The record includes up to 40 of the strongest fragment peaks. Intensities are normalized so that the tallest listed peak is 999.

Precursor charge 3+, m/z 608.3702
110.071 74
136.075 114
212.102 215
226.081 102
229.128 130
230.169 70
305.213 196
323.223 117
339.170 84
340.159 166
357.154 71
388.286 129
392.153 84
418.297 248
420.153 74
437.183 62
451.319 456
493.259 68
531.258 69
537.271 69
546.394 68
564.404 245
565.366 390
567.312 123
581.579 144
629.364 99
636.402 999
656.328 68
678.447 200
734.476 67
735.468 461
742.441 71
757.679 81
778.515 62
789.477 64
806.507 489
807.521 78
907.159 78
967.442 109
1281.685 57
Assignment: (+304.21)-LFAVAPNQNLK(+304.21)
Match confidence: 99%
Mods: a TMTpro tag on the N-terminus and a TMTpro tag on K11 | Precursor error: -4.1 ppm | Source protein: Collagen alpha-2(VI) chain (COL6A2, P12110) | Protein positions: 187-197 | Order not shown by the fragments: P6-Q8
Identified fragments: 212.10 -> internal PN, 305.21 -> intact tag, 340.16 -> internal PNQ, 357.15 -> internal NQN, 418.30 -> b1, 451.32 -> y1, 546.39 -> y2-H2O, 564.40 -> y2, 565.37 -> b2, 636.40 -> b3, 678.45 -> y3, 735.47 -> b4, 778.52 -> a5, 789.48 -> y4-NH3, 806.51 -> b5

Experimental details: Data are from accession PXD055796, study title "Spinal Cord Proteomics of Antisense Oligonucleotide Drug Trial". Sampled organism(s): Homo sapiens. Recorded for this sample: run type: fraction series; material: spinal cord tissue; extract: high-pH reversed-phase peptide fraction; fraction: 43. Protease: trypsin. The instrument was Orbitrap Astral, and the fragmentation method was HCD.